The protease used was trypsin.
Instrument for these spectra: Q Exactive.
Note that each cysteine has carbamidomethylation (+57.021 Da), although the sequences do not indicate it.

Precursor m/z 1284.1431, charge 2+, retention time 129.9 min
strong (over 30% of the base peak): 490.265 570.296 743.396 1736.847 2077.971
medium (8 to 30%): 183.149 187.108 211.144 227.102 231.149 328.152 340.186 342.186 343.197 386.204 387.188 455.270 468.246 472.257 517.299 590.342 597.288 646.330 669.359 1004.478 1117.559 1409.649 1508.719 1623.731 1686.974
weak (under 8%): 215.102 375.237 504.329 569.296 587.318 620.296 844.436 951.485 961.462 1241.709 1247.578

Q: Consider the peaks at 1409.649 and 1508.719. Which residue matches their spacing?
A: Delta = 99.070; match: valine (V) (residue mass 99.068).

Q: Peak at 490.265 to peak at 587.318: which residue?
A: The interval measures 97.053 and matches proline (P), residue mass 97.053.

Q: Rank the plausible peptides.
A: DVKFPLMLDVYELCTPELQEK 0.99

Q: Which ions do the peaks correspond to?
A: [(517.299, "y4+"), (646.330, "y5+"), (743.396, "y6+"), (844.436, "y7+"), (1004.478, "y8+"), (1117.559, "y9+"), (1409.649, "y11+"), (1508.719, "y12+"), (1623.731, "y13+"), (1736.847, "y14+"), (215.102, "b2+"), (343.197, "b3+"), (490.265, "b4+"), (587.318, "b5+"), (961.462, "b16++"), (386.204, "y3-H2O+"), (387.188, "y3-NH3+"), (472.257, "b4-H2O+"), (570.296, "b5-NH3+"), (187.108, "a2+"), (183.149, "int(PL-CO)"), (211.144, "int(PL)"), (227.102, "int(PE)"), (328.152, "int(TPE)"), (340.186, "int(PEL)"), (342.186, "int(PLM)"), (375.237, "int(VKF)"), (455.270, "int(PLML)"), (468.246, "int(PELQ)"), (597.288, "int(PELQE)"), (669.359, "int(PLMLDV)")]

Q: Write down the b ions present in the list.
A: b2, b3, b4, b5 and b16.

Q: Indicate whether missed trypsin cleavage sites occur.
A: 1 skipped, after K3.

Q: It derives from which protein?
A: Ubiquitin carboxyl-terminal hydrolase (Usp14, Q5U2N2), residues 346 to 366.

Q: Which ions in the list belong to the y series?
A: y4, y5, y6, y7, y8, y9, y11, y12, y13 and y14.